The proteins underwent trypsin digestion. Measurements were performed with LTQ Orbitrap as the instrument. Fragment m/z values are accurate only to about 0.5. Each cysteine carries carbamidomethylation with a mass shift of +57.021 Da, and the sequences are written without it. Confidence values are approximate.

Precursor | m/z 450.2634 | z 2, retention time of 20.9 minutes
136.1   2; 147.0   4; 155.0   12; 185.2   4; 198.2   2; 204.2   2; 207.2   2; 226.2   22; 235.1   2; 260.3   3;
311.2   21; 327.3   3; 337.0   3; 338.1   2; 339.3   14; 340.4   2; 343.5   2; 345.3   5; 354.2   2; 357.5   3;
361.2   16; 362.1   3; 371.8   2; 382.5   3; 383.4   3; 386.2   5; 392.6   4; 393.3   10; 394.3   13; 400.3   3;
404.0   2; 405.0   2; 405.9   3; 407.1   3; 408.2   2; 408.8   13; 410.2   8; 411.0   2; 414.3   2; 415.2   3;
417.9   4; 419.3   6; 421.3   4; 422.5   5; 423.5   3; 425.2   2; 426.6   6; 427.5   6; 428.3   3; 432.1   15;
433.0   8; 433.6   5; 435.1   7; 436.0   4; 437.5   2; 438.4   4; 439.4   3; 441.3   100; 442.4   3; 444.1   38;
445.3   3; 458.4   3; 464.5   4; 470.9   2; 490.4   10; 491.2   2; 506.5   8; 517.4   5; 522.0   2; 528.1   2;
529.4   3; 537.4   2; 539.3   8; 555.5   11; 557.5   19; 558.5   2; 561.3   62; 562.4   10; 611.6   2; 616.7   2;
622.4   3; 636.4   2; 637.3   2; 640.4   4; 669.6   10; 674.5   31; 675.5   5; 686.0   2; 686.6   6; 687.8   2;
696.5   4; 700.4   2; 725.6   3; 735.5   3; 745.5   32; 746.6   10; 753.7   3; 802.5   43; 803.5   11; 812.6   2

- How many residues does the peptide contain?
  Number of residues: 9.

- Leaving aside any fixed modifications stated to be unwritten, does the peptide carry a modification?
  No.

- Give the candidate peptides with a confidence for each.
  PGAIAETLK, 0.99

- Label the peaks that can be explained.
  {"260.3": "y2+", "361.2": "y3+", "490.4": "y4+", "561.3": "y5+", "674.5": "y6+", "745.5": "y7+", "802.5": "y8+", "155.0": "b2+", "226.2": "b3+", "339.3": "b4+", "410.2": "b5+", "539.3": "b6+", "640.4": "b7+", "622.4": "b7-H2O+", "735.5": "b8-H2O+", "198.2": "a3+", "311.2": "a4+", "441.3": "p-H2O++", "362.1": "y3+ iso1", "491.2": "y4+ iso1", "562.4": "y5+ iso1", "675.5": "y6+ iso1", "746.6": "y7+ iso1", "803.5": "y8+ iso1"}

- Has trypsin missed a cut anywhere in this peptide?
  No site was missed.

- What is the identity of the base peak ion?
  m/z 441.3 is due to p-H2O++, that is, the whole peptide after loss of water.

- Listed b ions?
  b2, b3, b4, b5, b6 and b7.